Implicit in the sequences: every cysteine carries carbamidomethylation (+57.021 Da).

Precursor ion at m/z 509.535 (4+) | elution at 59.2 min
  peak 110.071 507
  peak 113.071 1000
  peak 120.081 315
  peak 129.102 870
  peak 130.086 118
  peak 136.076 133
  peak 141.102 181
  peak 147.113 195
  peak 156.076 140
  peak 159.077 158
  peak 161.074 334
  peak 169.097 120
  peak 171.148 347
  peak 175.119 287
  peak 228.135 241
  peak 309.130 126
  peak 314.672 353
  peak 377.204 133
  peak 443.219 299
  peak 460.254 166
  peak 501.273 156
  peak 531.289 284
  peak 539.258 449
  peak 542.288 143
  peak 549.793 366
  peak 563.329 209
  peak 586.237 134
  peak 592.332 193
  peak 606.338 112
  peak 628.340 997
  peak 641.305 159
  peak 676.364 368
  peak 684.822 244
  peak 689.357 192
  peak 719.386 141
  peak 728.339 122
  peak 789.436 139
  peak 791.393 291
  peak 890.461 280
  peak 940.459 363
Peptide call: TTKPTKPAASDLPVPAEGVR [highly likely]
PTMs: none; Calculated monoisotopic mass: 2034.1110 Da; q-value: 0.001; Neutral mass: 2034.111 Da; Order not shown by the fragments: T1-D11, P13-V14, E17-V19
What each peak is: [(175.119, "y(1)"), (314.672, "y(6)^2"), (443.219, "y(4)-NH3"), (460.254, "y(4)"), (531.289, "y(5)"), (549.793, "b(11)^2"), (606.338, "b(12)^2"), (628.340, "y(6)")]

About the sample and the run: Organism(s): Sus scrofa domesticus. Protease for the digest: trypsin. Instrument and fragmentation method: Q Exactive HF, HCD.